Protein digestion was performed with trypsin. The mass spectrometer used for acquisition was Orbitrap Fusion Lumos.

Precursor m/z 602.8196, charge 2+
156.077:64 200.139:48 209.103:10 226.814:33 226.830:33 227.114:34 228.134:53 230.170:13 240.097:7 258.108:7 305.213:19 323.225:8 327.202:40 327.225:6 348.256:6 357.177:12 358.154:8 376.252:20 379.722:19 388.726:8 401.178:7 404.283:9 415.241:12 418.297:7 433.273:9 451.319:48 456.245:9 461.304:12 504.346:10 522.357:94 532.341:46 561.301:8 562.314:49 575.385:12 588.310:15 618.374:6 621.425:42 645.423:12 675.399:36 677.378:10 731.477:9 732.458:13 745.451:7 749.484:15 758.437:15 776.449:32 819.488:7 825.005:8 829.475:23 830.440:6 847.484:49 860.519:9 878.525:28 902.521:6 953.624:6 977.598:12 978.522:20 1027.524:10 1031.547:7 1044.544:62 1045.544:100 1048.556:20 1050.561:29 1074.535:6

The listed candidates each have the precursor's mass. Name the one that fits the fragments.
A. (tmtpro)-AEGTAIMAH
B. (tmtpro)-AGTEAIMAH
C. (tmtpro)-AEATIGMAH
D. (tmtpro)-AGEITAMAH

D, sequence (tmtpro)-AGEITAMAH.

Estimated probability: 99%
Identified fragments: y1 156.077; y2-H2O 209.103; y2 227.114; tag ion 305.213; a1 348.256; y3 358.154; b1 376.252; b2 433.273; b3 562.314; b4 675.399; b5-H2O 758.437; b5 776.449; a6 819.488; b6-H2O 829.475; b6 847.484; b7 978.522; b8-H2O 1031.547